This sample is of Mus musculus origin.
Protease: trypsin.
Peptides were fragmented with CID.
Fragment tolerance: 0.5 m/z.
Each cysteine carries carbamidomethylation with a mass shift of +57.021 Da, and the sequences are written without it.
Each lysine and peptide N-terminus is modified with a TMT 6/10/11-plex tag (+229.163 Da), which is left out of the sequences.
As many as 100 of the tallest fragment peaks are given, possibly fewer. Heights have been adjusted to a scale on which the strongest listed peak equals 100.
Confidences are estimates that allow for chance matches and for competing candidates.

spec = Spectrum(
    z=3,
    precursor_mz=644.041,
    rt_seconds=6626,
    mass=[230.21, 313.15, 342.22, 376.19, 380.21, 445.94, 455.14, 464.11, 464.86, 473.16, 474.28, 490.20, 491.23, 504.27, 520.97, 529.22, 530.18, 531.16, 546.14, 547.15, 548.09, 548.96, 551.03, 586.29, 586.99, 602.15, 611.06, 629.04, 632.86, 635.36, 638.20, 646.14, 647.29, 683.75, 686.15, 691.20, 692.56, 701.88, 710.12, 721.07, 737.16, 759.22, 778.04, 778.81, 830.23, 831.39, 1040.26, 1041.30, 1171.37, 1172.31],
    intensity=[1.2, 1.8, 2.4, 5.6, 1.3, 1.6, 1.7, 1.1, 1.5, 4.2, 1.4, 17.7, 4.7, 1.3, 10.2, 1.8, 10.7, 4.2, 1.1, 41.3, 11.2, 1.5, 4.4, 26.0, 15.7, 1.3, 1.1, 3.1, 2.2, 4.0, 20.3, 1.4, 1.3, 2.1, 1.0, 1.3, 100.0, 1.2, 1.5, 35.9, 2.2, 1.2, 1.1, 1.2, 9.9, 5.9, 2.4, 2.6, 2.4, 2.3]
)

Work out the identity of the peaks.
376.19 = y(1) +K; 490.20 = y(2) +N; 547.15 = y(3) +G; 551.03 = y(8)(2+); 830.23 = b(6); 1040.26 = b(8) +PI; 520.97 = b(8)(2+); 1171.37 = b(9) +M; 586.29 = b(9)(2+); 692.56 = b(11)(2+) +LV; 721.07 = b(12)(2+) +G; 530.18 = y(3)-17; 638.20 = p-18(3+); 491.23 = y(2)+i; 531.16 = y(3)-17+i; 548.09 = y(3)+i; 831.39 = b(6)+i; 1172.31 = b(9)+i

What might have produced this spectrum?
- GSVEDIPIMLVGNK [98%]

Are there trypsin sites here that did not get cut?
None were missed.

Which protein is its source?
GTP-binding protein Di-Ras1 (Diras1, Q91Z61), residues 109 to 122.

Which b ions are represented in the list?
b6, b8, b9, b11 and b12.